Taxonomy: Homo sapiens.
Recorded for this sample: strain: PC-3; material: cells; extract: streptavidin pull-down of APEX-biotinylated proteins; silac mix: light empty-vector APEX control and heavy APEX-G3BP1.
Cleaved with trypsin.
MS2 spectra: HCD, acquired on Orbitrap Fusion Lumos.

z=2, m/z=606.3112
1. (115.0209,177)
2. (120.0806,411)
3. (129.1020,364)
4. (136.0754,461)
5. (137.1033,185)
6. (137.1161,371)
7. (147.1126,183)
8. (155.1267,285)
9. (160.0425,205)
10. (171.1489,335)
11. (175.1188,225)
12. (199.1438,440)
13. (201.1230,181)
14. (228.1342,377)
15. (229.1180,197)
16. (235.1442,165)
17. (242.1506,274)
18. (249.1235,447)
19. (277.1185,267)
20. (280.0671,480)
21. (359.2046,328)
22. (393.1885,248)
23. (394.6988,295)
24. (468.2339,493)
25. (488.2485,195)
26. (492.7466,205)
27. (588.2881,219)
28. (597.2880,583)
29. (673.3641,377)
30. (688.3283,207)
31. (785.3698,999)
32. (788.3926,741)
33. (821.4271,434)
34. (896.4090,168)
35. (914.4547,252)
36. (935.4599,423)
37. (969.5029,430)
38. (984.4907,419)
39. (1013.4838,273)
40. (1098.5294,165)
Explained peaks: 136.0754 -> immonium Y, 137.1161 -> y1-H2O, 155.1267 -> y1, 228.1342 -> b2, 492.7466 -> y8++, 821.4271 -> y7, 984.4907 -> y8, 1098.5294 -> y9
Top hit: LNYSDHDVIK[Label:13C(6)15N(2)]
Reliability: 75%
Other candidates: none
Observed mass: 1210.608 Da